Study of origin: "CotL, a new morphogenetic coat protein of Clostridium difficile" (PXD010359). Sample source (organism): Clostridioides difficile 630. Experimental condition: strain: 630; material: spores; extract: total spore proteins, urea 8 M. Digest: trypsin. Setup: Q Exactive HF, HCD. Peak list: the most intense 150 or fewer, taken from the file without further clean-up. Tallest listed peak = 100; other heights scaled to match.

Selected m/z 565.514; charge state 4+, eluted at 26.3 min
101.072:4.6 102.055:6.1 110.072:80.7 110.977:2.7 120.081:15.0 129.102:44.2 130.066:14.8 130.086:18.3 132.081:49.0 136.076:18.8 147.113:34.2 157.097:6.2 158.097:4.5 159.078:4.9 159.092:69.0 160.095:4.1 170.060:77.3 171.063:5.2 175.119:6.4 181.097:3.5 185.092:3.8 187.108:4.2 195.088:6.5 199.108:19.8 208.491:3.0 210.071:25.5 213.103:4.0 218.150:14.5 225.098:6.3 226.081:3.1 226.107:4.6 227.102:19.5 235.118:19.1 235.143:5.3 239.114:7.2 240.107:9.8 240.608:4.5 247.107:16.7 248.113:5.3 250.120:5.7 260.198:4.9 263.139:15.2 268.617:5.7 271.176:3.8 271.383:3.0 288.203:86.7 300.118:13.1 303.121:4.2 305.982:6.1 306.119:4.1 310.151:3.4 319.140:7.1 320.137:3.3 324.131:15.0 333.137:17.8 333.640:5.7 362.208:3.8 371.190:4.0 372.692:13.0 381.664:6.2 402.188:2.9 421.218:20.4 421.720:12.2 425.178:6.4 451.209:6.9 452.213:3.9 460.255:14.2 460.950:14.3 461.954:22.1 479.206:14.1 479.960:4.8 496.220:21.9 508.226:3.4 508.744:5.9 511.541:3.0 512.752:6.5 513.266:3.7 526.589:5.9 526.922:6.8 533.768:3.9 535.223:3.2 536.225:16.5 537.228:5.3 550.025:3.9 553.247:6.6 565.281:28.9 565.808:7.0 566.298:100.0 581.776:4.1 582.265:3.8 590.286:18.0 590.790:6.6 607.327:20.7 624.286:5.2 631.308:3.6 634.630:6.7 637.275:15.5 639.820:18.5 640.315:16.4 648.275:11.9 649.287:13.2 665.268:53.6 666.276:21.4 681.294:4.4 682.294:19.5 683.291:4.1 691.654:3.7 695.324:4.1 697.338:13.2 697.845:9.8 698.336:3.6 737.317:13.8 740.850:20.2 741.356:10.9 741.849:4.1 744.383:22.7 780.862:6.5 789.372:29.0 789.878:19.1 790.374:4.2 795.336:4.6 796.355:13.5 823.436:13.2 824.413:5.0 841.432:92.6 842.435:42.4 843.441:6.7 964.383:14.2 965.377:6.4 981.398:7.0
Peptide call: WATHGEPSDVNSHPHFNQAK, confident, 99%
Modified residues: none | Elemental formula: C99H139N31O31 | Monoisotopic mass: 2258.0253 Da | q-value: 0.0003 | Protein: Glutamine--fructose-6-phosphate aminotransferase [isomerizing] (glmS, Q18CK9) | Observed mass: 2258.027 Da
Assigned peaks: y1 (147.11), y2 (218.15), y4 (460.26), y5 (607.33), y6 (744.38), y6++ (372.69), y7 (841.43), y7++ (421.22), y10++ (590.29), y11++ (639.82), y12++ (697.34), y13++ (740.85), y14++ (789.37), y14+++ (526.59), y19+++ (691.65), b5 (553.25), b6 (682.29), b9 (981.40), b18+++ (681.29), y1-H2O (129.10), y1-NH3 (130.09), y7-NH3 (824.41), y10-NH3++ (581.78), y11-NH3++ (631.31), y14-NH3++ (780.86), PSD internal (300.12), HGE-H2O internal (306.12), ATH internal (310.15), HGE internal (324.13), THGE internal (425.18), PHFNQ internal (624.29), PHFNQA internal (695.32), Imm-Q (101.07), Imm-E (102.06), Imm-H (110.07), Imm-F (120.08), Imm-W (159.09), Imm-W isotope (160.10), y7++ isotope (421.72), y14+++ isotope (526.92), y10++ isotope (590.79), b6 isotope (683.29), y12++ isotope (697.85), y13++ isotope (741.36), y14++ isotope (789.88), y14++ 2nd isotope (790.37), y7 isotope (842.44), y7 2nd isotope (843.44)